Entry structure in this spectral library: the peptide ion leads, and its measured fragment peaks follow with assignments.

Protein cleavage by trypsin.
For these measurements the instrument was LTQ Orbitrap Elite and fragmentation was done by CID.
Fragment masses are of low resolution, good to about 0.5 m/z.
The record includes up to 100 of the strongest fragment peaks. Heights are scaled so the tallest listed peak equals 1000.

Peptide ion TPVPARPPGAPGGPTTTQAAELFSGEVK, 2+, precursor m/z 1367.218
m/z 432.37 intensidad 45 "y4"
m/z 519.36 intensidad 85 "y5"
m/z 578.33 intensidad 80
m/z 622.45 intensidad 132 "b6"
m/z 623.50 intensidad 41 "b6 M+1"
m/z 647.51 intensidad 66
m/z 648.51 intensidad 42
m/z 666.41 intensidad 174 "y6"
m/z 667.48 intensidad 50 "y6 M+1"
m/z 779.53 intensidad 118 "y7"
m/z 780.58 intensidad 76 "y7 M+1"
m/z 829.67 intensidad 100
m/z 872.64 intensidad 114
m/z 873.58 intensidad 125 "b9"
m/z 886.23 intensidad 68
m/z 900.62 intensidad 122
m/z 901.72 intensidad 63
m/z 908.47 intensidad 85 "y8"
m/z 909.57 intensidad 61 "y8 M+1"
m/z 916.66 intensidad 147 "a10"
m/z 917.61 intensidad 55
m/z 927.67 intensidad 39 "b10-NH3"
m/z 944.64 intensidad 295 "b10"
m/z 945.66 intensidad 113 "b10 M+1"
m/z 959.86 intensidad 51
m/z 969.26 intensidad 44
m/z 978.22 intensidad 64
m/z 979.51 intensidad 154 "y9"
m/z 980.61 intensidad 56 "y9 M+1"
m/z 1003.67 intensidad 40
m/z 1011.52 intensidad 60
m/z 1034.85 intensidad 76
m/z 1050.57 intensidad 112 "y10"
m/z 1051.67 intensidad 58 "y10 M+1"
m/z 1056.88 intensidad 69
m/z 1096.09 intensidad 85
m/z 1096.77 intensidad 87
m/z 1098.87 intensidad 47
m/z 1099.67 intensidad 58
m/z 1125.94 intensidad 50
m/z 1134.66 intensidad 47 "y23++"
m/z 1135.50 intensidad 85
m/z 1145.85 intensidad 86
m/z 1155.81 intensidad 65 "b13"
m/z 1156.82 intensidad 43 "b13 M+1"
m/z 1178.88 intensidad 50
m/z 1210.04 intensidad 130
m/z 1210.92 intensidad 79
m/z 1219.01 intensidad 1000 "y25++"
m/z 1219.88 intensidad 383
m/z 1222.98 intensidad 77
m/z 1235.87 intensidad 52
m/z 1244.98 intensidad 123 "b26++"
m/z 1245.80 intensidad 46
m/z 1258.65 intensidad 38
m/z 1259.83 intensidad 47
m/z 1268.47 intensidad 143 "y26++"
m/z 1269.48 intensidad 73
m/z 1272.04 intensidad 56
m/z 1272.94 intensidad 93
m/z 1279.70 intensidad 95 "y12"
m/z 1280.80 intensidad 76 "y12 M+1"
m/z 1281.91 intensidad 38
m/z 1294.50 intensidad 96 "b27++"
m/z 1295.40 intensidad 58
m/z 1317.13 intensidad 83
m/z 1323.72 intensidad 61
m/z 1328.10 intensidad 52
m/z 1336.20 intensidad 105
m/z 1336.98 intensidad 195
m/z 1454.81 intensidad 50 "b16"
m/z 1528.94 intensidad 60
m/z 1555.92 intensidad 40 "b17"
m/z 1578.92 intensidad 51 "y15"
m/z 1637.00 intensidad 38
m/z 1640.08 intensidad 48
m/z 1657.97 intensidad 73
m/z 1658.93 intensidad 48
m/z 1684.15 intensidad 89
m/z 1685.14 intensidad 78
m/z 1727.22 intensidad 41
m/z 1728.11 intensidad 43
m/z 1755.04 intensidad 97 "b19"
m/z 1756.13 intensidad 74 "b19 M+1"
m/z 1772.12 intensidad 48
m/z 1773.15 intensidad 39
m/z 1782.09 intensidad 43
m/z 1783.08 intensidad 39
m/z 1790.01 intensidad 242 "y18"
m/z 1791.12 intensidad 207 "y18 M+1"
m/z 1792.03 intensidad 81
m/z 1826.08 intensidad 73 "b20"
m/z 1827.18 intensidad 59 "b20 M+1"
m/z 1911.28 intensidad 54
m/z 1912.17 intensidad 51
m/z 1918.16 intensidad 46 "y20"
m/z 1919.18 intensidad 40 "y20 M+1"
m/z 1955.23 intensidad 136
m/z 1956.15 intensidad 106
m/z 1957.24 intensidad 42
Est. probability: 99%

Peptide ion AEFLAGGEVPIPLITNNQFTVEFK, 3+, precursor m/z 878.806
m/z 294.22 intensidad 117 "y2"
m/z 405.34 intensidad 84 "y3-H2O"
m/z 407.42 intensidad 46
m/z 423.36 intensidad 196 "y3"
m/z 460.67 intensidad 50
m/z 461.56 intensidad 76 "b4"
m/z 504.37 intensidad 56
m/z 522.41 intensidad 128 "y4"
m/z 532.30 intensidad 212 "b5"
m/z 533.38 intensidad 53 "b5 M+1"
m/z 534.45 intensidad 45
m/z 553.44 intensidad 41
m/z 564.13 intensidad 45
m/z 588.30 intensidad 48
m/z 589.43 intensidad 72 "b6"
m/z 591.56 intensidad 58 "b12++"
m/z 614.62 intensidad 130 "y10++"
m/z 623.59 intensidad 155 "y5"
m/z 624.55 intensidad 77 "y5 M+1"
m/z 635.58 intensidad 43
m/z 646.44 intensidad 49 "b7"
m/z 662.29 intensidad 52
m/z 670.77 intensidad 69
m/z 701.55 intensidad 63
m/z 704.55 intensidad 71 "b14++"
m/z 727.49 intensidad 44 "y12++"
m/z 757.50 intensidad 146 "b8-H2O"
m/z 758.74 intensidad 76
m/z 761.37 intensidad 48
m/z 767.42 intensidad 389
m/z 768.30 intensidad 115
m/z 770.62 intensidad 254 "y6"
m/z 771.68 intensidad 64 "y6 M+1"
m/z 775.82 intensidad 1000 "y13++"
m/z 776.58 intensidad 568
m/z 781.61 intensidad 45
m/z 785.39 intensidad 41
m/z 881.05 intensidad 58 "y15++"
m/z 898.62 intensidad 78 "y7"
m/z 921.98 intensidad 131
m/z 930.84 intensidad 428 "y16++"
m/z 931.72 intensidad 46
m/z 933.00 intensidad 96 "b18++"
m/z 933.73 intensidad 94
m/z 995.03 intensidad 96 "y17++"
m/z 995.67 intensidad 57
m/z 997.84 intensidad 48
m/z 1006.50 intensidad 153 "b19++"
m/z 1007.13 intensidad 96
m/z 1012.53 intensidad 287 "y8"
m/z 1013.65 intensidad 85 "y8 M+1"
m/z 1014.95 intensidad 96
m/z 1015.74 intensidad 83
m/z 1023.79 intensidad 218 "y18++"
m/z 1024.85 intensidad 59
m/z 1035.25 intensidad 55
m/z 1043.43 intensidad 336 "y19-H2O++"
m/z 1044.35 intensidad 231
m/z 1048.36 intensidad 88 "b20-H2O++"
m/z 1052.31 intensidad 647 "y19++"
m/z 1053.31 intensidad 113
m/z 1057.57 intensidad 58
m/z 1066.77 intensidad 55 "b11-H2O"
m/z 1079.13 intensidad 182
m/z 1079.82 intensidad 89
m/z 1083.57 intensidad 67
m/z 1084.59 intensidad 707 "b11"
m/z 1085.61 intensidad 298 "b11 M+1"
m/z 1087.01 intensidad 94
m/z 1088.01 intensidad 271 "y20++"
m/z 1088.97 intensidad 81
m/z 1097.92 intensidad 483 "b21-H2O++"
m/z 1098.83 intensidad 92
m/z 1106.57 intensidad 100 "b21++"
m/z 1107.54 intensidad 49
m/z 1109.57 intensidad 58
m/z 1110.64 intensidad 86
m/z 1126.64 intensidad 270 "y9"
m/z 1127.71 intensidad 87 "y9 M+1"
m/z 1138.80 intensidad 60
m/z 1144.98 intensidad 42
m/z 1171.51 intensidad 278 "b22++"
m/z 1210.75 intensidad 64 "y10-NH3"
m/z 1227.74 intensidad 256 "y10"
m/z 1228.78 intensidad 90 "y10 M+1"
m/z 1236.40 intensidad 45
m/z 1240.88 intensidad 57
m/z 1244.67 intensidad 135 "b23++"
m/z 1245.54 intensidad 72
m/z 1257.64 intensidad 49
m/z 1294.23 intensidad 50
m/z 1294.95 intensidad 117 "b13"
m/z 1295.91 intensidad 75 "b13 M+1"
m/z 1320.86 intensidad 59
m/z 1340.89 intensidad 58 "y11"
m/z 1407.83 intensidad 117 "b14"
m/z 1408.90 intensidad 70 "b14 M+1"
m/z 1533.97 intensidad 42
m/z 1550.98 intensidad 55 "y13"
m/z 1551.97 intensidad 66 "y13 M+1"
Est. probability: 99%

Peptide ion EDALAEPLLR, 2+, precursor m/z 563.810
m/z 173.08 intensidad 46
m/z 175.21 intensidad 32 "y1"
m/z 218.18 intensidad 55
m/z 224.52 intensidad 61
m/z 227.06 intensidad 39 "b2-H2O"
m/z 228.52 intensidad 33
m/z 230.28 intensidad 39
m/z 237.00 intensidad 36
m/z 245.03 intensidad 59 "b2"
m/z 283.26 intensidad 51
m/z 284.26 intensidad 32
m/z 290.19 intensidad 45
m/z 297.22 intensidad 72
m/z 298.20 intensidad 32
m/z 304.11 intensidad 56
m/z 304.92 intensidad 34
m/z 305.87 intensidad 50
m/z 316.04 intensidad 73 "b3"
m/z 318.45 intensidad 36
m/z 327.38 intensidad 69
m/z 334.33 intensidad 41
m/z 338.56 intensidad 41
m/z 339.35 intensidad 43
m/z 340.36 intensidad 46
m/z 342.24 intensidad 35
m/z 346.20 intensidad 87
m/z 349.32 intensidad 44
m/z 359.15 intensidad 64
m/z 360.19 intensidad 65
m/z 365.35 intensidad 87
m/z 366.18 intensidad 122
m/z 369.25 intensidad 54
m/z 371.17 intensidad 41
m/z 374.28 intensidad 35
m/z 382.53 intensidad 37
m/z 383.21 intensidad 296 "y3-H2O"
m/z 384.33 intensidad 61
m/z 387.44 intensidad 73
m/z 390.06 intensidad 37
m/z 396.15 intensidad 41
m/z 399.33 intensidad 32
m/z 411.16 intensidad 299 "b4-H2O"
m/z 423.22 intensidad 38
m/z 432.26 intensidad 99
m/z 445.14 intensidad 127
m/z 451.21 intensidad 77
m/z 454.28 intensidad 67
m/z 460.28 intensidad 31
m/z 463.24 intensidad 34
m/z 474.60 intensidad 49
m/z 476.39 intensidad 138
m/z 480.63 intensidad 31
m/z 481.60 intensidad 37
m/z 482.31 intensidad 287 "b5-H2O"
m/z 483.04 intensidad 43
m/z 484.40 intensidad 32
m/z 489.28 intensidad 70
m/z 493.68 intensidad 135
m/z 498.34 intensidad 871 "y4"
m/z 499.45 intensidad 117 "y4 M+1"
m/z 501.43 intensidad 51
m/z 504.20 intensidad 54
m/z 516.53 intensidad 56
m/z 517.26 intensidad 68
m/z 518.27 intensidad 46
m/z 520.16 intensidad 36
m/z 521.17 intensidad 36
m/z 524.21 intensidad 47
m/z 526.38 intensidad 32
m/z 527.19 intensidad 136
m/z 528.22 intensidad 150
m/z 533.29 intensidad 222
m/z 534.61 intensidad 85
m/z 536.29 intensidad 86
m/z 591.02 intensidad 35
m/z 609.40 intensidad 96 "y5-H2O"
m/z 610.87 intensidad 175
m/z 611.54 intensidad 54
m/z 627.47 intensidad 1000 "y5"
m/z 628.50 intensidad 51 "y5 M+1"
m/z 629.37 intensidad 62 "b6"
m/z 670.12 intensidad 46
m/z 673.53 intensidad 71
m/z 680.28 intensidad 58
m/z 693.31 intensidad 45
m/z 694.53 intensidad 68
m/z 698.48 intensidad 735 "y6"
m/z 700.20 intensidad 50
m/z 724.01 intensidad 48
m/z 743.32 intensidad 33
m/z 781.45 intensidad 35
m/z 811.56 intensidad 178 "y7"
m/z 821.28 intensidad 121
m/z 822.34 intensidad 125
m/z 843.48 intensidad 65
m/z 882.69 intensidad 67
m/z 907.62 intensidad 39
m/z 934.45 intensidad 51 "b9-H2O"
m/z 977.48 intensidad 60
m/z 1013.46 intensidad 34
Est. probability: 99%